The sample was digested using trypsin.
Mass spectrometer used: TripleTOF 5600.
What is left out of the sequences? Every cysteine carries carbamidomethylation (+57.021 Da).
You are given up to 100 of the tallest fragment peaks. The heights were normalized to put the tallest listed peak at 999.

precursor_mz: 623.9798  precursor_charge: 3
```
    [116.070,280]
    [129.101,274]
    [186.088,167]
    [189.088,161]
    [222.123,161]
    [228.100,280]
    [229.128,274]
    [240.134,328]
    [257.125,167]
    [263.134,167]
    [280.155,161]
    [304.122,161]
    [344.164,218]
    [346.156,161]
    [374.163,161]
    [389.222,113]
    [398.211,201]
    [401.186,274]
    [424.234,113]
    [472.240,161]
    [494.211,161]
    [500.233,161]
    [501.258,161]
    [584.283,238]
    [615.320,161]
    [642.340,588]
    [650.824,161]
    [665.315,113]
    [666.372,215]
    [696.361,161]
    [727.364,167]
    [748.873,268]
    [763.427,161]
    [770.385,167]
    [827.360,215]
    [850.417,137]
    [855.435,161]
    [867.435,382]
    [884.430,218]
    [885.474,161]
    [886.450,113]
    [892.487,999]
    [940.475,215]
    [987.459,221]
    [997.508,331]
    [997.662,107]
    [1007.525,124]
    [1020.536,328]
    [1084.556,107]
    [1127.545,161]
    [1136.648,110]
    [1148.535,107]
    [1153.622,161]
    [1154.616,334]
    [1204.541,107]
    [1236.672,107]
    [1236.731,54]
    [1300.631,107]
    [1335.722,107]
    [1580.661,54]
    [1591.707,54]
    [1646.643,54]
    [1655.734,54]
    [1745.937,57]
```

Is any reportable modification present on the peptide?
Yes, it bears oxidation on M7.

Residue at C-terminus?
It is lysine (K).

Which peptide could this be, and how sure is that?
STGQPVM[Oxidation]GVINQPFNHK (confidence 0.99)

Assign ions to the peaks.
| m/z | ion |
|---|---|
| 129.101 | y1-H2O |
| 189.088 | b2 |
| 228.100 | b3-H2O |
| 374.163 | b4 |
| 398.211 | y3 |
| 642.340 | y5 |
| 650.824 | y11 2+ |
| 748.873 | y13 2+ |
| 770.385 | y6 |
| 884.430 | y7 |
| 997.508 | y8 |
| 1153.622 | y10 |
| 1300.631 | y11 |

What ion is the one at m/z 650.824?
m/z 650.824 is identified as y11 2+, representing the last 11 residues (MGVINQPFNHK), charge 2+.